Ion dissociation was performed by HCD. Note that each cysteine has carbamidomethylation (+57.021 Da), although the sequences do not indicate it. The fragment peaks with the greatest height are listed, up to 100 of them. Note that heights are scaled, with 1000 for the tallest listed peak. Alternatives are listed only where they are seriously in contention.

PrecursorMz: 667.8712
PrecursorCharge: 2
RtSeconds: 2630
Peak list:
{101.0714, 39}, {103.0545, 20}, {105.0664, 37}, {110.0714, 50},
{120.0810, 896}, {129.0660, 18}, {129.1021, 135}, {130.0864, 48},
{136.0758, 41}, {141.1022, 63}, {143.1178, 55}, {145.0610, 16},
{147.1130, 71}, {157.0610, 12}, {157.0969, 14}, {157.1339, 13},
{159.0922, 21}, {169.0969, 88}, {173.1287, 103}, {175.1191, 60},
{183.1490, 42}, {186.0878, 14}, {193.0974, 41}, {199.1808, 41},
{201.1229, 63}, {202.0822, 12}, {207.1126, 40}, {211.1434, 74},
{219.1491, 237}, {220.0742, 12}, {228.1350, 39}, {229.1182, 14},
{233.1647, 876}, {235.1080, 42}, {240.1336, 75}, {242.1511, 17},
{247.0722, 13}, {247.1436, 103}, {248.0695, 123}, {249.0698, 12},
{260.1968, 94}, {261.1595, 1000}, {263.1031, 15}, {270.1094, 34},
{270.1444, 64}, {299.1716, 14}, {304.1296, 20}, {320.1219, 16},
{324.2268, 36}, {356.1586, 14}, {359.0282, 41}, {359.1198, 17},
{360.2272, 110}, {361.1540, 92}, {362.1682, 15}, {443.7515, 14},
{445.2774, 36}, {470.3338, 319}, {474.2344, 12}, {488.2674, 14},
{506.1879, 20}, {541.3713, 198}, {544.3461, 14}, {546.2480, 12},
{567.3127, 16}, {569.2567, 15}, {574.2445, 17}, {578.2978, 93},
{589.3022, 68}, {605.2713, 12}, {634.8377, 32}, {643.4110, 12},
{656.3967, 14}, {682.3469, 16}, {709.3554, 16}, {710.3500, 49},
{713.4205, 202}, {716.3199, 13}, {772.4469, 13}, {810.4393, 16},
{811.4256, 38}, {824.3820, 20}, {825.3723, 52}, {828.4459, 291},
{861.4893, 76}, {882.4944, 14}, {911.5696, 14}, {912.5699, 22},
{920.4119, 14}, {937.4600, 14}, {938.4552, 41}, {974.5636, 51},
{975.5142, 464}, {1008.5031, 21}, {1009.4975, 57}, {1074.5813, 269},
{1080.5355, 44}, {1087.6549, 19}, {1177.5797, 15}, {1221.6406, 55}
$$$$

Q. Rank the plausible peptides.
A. IFVFDGDAPLLK (very strong)

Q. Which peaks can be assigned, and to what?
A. {"120.08": "F immonium", "129.10": "y1-H2O+", "130.09": "y1-NH3+", "141.10": "int. AP-CO", "147.11": "y1+", "169.10": "int. AP", "183.15": "int. PL-CO", "211.14": "int. PL", "219.15": "int. FV-CO", "233.16": "a2+", "235.11": "int. FD-CO", "247.14": "int. FV", "260.20": "y2+", "261.16": "b2+", "263.10": "int. FD", "320.12": "int. FDG", "324.23": "int. PLL", "359.12": "int. DGDA", "360.23": "b3+", "362.17": "int. VFD", "470.33": "y4+", "541.37": "y5+", "656.40": "y6+", "713.42": "y7+", "810.44": "y8-H2O+", "811.43": "y8-NH3+", "828.45": "y8+", "975.51": "y9+", "1074.58": "y10+", "1221.64": "y11+"}